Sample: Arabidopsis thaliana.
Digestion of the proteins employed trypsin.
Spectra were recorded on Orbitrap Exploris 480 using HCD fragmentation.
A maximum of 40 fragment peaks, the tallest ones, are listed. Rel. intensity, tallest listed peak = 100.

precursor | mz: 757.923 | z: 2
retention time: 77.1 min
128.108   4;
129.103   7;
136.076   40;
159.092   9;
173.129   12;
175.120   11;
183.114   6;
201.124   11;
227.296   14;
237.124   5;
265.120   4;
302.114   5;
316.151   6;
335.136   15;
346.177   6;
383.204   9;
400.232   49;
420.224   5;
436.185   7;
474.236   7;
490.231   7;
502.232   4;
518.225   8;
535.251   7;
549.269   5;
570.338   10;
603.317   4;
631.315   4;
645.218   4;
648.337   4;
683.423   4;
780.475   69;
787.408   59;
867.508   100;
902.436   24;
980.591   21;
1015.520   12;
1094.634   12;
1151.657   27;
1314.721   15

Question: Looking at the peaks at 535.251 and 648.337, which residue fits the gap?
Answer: For a gap of 113.086, the match is leucine or isoleucine (L/I), with residue mass 113.084.

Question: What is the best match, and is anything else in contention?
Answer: VTYGNISPLGIPQR 99%

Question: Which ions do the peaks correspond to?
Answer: [(175.120, "y1 +R"), (400.232, "y3 +PQ"), (570.338, "y5 +GI"), (683.423, "y6 +L"), (780.475, "y7 +P"), (867.508, "y8 +S"), (980.591, "y9 +I"), (1094.634, "y10 +N"), (1151.657, "y11 +G"), (1314.721, "y12 +Y"), (201.124, "b2 +VT"), (535.251, "b5 +YGN"), (648.337, "b6 +I"), (383.204, "y3-NH3"), (183.114, "b2-H2O"), (346.177, "b3-H2O"), (518.225, "b5-NH3"), (631.315, "b6-NH3"), (173.129, "a2"), (237.124, "int(TY-CO)"), (265.120, "int(TY)"), (335.136, "int(YGN)"), (436.185, "int(TYGN)"), (136.076, "Y immonium")]

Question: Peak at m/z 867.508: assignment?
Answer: The signal at m/z 867.508 is annotated y8: the last 8 residues (SPLGIPQR), charge 1+.